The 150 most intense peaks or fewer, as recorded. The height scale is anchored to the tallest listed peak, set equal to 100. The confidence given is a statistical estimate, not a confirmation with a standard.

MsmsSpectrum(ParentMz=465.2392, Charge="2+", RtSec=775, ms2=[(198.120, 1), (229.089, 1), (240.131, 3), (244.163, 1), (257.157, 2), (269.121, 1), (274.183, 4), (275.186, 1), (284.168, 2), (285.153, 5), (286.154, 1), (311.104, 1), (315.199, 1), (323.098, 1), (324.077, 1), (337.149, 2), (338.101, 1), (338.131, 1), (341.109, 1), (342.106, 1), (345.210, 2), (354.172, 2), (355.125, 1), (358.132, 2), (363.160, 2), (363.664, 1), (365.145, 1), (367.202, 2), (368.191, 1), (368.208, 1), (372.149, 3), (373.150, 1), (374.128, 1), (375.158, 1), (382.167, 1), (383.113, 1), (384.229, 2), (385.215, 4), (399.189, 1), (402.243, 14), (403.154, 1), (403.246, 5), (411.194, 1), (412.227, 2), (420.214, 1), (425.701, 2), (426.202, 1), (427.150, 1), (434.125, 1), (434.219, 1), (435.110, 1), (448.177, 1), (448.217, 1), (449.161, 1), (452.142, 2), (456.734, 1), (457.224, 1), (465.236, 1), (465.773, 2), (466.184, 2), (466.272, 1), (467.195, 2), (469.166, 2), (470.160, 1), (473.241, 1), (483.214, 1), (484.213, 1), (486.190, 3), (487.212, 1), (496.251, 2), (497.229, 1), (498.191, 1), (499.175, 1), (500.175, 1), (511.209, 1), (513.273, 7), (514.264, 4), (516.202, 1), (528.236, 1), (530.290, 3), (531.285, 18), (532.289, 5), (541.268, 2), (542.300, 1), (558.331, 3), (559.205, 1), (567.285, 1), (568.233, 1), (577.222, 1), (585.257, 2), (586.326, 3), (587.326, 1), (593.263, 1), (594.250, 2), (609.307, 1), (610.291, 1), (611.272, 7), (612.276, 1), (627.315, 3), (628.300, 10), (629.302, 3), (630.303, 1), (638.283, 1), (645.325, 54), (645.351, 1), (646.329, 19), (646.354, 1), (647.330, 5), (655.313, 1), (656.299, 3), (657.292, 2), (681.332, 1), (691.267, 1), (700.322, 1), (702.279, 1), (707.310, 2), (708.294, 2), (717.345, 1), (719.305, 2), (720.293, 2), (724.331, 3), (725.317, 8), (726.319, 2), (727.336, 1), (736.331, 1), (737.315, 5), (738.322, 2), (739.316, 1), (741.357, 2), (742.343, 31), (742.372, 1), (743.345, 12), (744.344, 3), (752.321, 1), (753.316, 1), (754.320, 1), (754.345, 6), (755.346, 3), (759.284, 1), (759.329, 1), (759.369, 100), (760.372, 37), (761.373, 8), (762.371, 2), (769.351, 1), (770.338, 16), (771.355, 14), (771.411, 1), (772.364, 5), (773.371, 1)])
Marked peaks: 244.163 y2 +PK, 315.199 y3 +A, 530.290 y5 +SQ, 645.325 y6 +D, 759.369 y7 +N, 285.153 b2 +(+57.02)-LN, 487.212 b4 +DS, 513.273 y5-17, 627.315 y6-18, 628.300 y6-17, 741.357 y7-18, 742.343 y7-17, 382.167 b3-18, 257.157 a2, 465.236 prec^2+, 286.154 b2 M+1, 629.302 y6-17 M+1, 630.303 y6-17 M+2, 646.329 y6 M+1, 647.330 y6 M+2, 743.345 y7-17 M+1, 744.344 y7-17 M+2, 760.372 y7 M+1, 761.373 y7 M+2, 762.371 y7 M+3
Putative peptide: (+57.02)-LNDSQAPK (prob. 60%)
Measured neutral mass: 928.464 Da

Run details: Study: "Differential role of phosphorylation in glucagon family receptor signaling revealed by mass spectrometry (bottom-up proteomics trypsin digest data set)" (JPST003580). Organism of origin: Homo sapiens. Sample details: strain: FreeStyle 293-F; material: cells; treatment: vehicle (DMSO); time: 10 min. Peptides were generated by digestion with trypsin.